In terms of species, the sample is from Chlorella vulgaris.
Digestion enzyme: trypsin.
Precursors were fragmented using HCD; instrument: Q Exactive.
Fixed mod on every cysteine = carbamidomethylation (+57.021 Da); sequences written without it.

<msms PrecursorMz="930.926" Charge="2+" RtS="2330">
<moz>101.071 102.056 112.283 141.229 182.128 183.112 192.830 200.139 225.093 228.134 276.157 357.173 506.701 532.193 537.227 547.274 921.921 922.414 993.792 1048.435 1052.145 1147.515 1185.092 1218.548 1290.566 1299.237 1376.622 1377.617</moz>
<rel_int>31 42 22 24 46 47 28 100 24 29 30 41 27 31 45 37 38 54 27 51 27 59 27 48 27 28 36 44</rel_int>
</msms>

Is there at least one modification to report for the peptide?
Nope.

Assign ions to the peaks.
276.157 y2, 547.274 y5, 1048.435 y9, 1147.515 y10, 1218.548 y11, 1376.622 y13, 228.134 b2, 357.173 b3, 101.071 a1, 200.139 a2, 921.921 prec-H2O²⁺, 922.414 prec-NH3²⁺, 102.056 imm. E, 1377.617 y13 M+1

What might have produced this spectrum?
{"QVEQSAAVQDEEAAEEK": "99%"}

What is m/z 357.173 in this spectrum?
The ion b3 gives the peak at m/z 357.173; it corresponds to the first 3 residues (QVE), charge 1+.

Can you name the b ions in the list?
b2 and b3.

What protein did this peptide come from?
Uncharacterized protein (D9Q98_007998, A0A9D4YTV4), residues 497 to 513.